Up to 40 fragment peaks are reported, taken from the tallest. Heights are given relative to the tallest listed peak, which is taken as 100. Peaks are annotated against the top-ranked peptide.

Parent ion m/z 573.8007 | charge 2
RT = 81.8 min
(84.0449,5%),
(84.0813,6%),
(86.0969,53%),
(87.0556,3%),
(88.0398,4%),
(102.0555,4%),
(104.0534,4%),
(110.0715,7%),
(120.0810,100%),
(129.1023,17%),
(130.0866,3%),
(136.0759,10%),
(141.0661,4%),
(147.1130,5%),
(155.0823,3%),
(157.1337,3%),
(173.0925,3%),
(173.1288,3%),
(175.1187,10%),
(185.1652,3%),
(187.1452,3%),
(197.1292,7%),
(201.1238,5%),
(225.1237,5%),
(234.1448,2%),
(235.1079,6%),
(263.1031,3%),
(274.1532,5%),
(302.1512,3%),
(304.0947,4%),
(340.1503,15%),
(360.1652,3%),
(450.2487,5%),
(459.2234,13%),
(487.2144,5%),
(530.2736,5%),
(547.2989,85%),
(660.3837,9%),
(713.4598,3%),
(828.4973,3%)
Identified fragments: y_1 = 175.12; y_4 = 450.25; y_5 = 547.30; y_5(2+) = 274.15; y_6 = 660.38; b_2 = 225.12; b_3 = 340.15; b_4 = 487.21; y_5-NH3 = 530.27; a_1 = 84.04; a_2 = 197.13; a_4 = 459.22; internal PG = 155.08; internal DF-CO = 235.11; internal DF = 263.10; internal PGF = 302.15; imm L/I = 86.10; imm D = 88.04; imm F = 120.08
Sequence: [-17.0265]-QLDFLPGFAR, 99%
Explained intensity: 77%; Bonds covered: 6 of 9; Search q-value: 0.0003

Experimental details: The sample under study is from Maribacter sp. MAR_2009_72. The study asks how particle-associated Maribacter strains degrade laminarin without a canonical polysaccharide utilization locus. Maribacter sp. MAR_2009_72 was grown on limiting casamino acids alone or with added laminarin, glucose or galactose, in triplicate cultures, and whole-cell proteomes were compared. Sample details: strain: MAR_2009_72 (DSM 29384); material: cells; medium: HaHa_100V with 0.3 g/L casamino acids; treatment: galactose; dose: 2 g/L; time: harvest at OD600 0.25. Digestion was done with trypsin. Measured on Q Exactive HF (HCD).